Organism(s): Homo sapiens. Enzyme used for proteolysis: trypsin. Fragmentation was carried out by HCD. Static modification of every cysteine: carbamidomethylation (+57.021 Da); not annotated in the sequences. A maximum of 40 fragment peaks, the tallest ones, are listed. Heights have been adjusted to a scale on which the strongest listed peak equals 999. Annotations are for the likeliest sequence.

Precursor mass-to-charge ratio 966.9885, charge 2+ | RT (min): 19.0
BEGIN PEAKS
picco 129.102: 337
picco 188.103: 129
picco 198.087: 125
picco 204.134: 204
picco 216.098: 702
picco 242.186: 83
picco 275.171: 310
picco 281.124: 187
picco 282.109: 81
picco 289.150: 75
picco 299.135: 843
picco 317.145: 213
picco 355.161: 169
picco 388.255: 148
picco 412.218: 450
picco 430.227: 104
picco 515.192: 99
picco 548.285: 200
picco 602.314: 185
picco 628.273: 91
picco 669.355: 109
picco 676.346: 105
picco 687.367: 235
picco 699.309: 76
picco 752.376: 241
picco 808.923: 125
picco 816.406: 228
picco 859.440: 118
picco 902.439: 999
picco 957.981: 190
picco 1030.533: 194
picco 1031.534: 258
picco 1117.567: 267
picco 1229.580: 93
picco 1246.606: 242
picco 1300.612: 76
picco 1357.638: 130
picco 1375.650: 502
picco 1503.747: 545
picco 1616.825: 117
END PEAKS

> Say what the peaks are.
204.134,y2+ +GK
275.171,y3+ +A
388.255,y4+ +L
548.285,y5+ +C
676.346,y6+ +Q
902.439,y8+ +PE
1030.533,y9+ +K
1117.567,y10+ +S
1246.606,y11+ +E
1375.650,y12+ +E
1503.747,y13+ +K
752.376,y13++
1616.825,y14+ +I
808.923,y14++
859.440,y15++ +T
216.098,b2+ +NT
317.145,b3+ +T
430.227,b4+ +I
687.367,b6+ +KE
816.406,b7+ +E
1031.534,b9+ +SK
129.102,y1-H2O+
1229.580,y11-NH3+
1357.638,y12-H2O+
198.087,b2-H2O+
299.135,b3-H2O+
412.218,b4-H2O+
669.355,b6-H2O+
188.103,a2+
289.150,a3+
957.981,precursor-H2O++
242.186,int IK
355.161,int PEQ
515.192,int PEQC
628.273,int PEQCL
699.309,int PEQCLA

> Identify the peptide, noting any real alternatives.
NTTIKEESKPEQCLAGK (secure, 99%)

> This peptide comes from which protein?
Phosphatidate phosphatase LPIN1 (LPIN1, Q14693), residues 561 to 577.